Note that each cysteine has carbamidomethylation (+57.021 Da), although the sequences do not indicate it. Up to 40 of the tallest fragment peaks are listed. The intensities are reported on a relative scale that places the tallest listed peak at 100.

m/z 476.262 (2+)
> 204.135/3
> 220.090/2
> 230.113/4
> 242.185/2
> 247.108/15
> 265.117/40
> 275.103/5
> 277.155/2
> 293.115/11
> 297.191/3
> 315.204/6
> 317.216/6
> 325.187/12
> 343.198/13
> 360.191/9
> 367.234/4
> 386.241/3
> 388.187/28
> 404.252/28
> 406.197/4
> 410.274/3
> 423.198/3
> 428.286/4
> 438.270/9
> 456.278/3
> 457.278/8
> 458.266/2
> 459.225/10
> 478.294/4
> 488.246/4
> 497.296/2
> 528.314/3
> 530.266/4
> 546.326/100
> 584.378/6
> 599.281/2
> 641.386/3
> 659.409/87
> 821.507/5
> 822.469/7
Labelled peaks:
| m/z | ion |
|---|---|
| 204.135 | y2 |
| 230.113 | int. AAS |
| 242.185 | int. LK |
| 265.117 | a2 |
| 275.103 | b2-H2O |
| 277.155 | int. YL |
| 293.115 | b2 |
| 317.216 | y3 |
| 343.198 | int. LAAS |
| 386.241 | y4-H2O |
| 388.187 | b3-H2O |
| 404.252 | y4 |
| 406.197 | b3 |
| 457.278 | y5-H2O |
| 458.266 | y5-NH3 |
| 459.225 | b4-H2O |
| 528.314 | y6-H2O |
| 530.266 | b5-H2O |
| 546.326 | y6 |
| 659.409 | y7 |
| 822.469 | y8 |
Matches: {"EYLAASLKG": "99%"}
Modified residues: none
Molecular formula: C43H70N10O14
Calculated monoisotopic mass: 950.5073 Da
Intensity explained: 79%
Bond coverage: 6 of 8
Measured neutral mass: 950.509 Da
Order not shown by the fragments: K8-G9

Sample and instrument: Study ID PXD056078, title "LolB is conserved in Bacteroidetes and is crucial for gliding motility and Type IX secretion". Source organism: Flavobacterium johnsoniae. The enzyme used for digestion was trypsin. Note that the instrument was timsTOF Pro.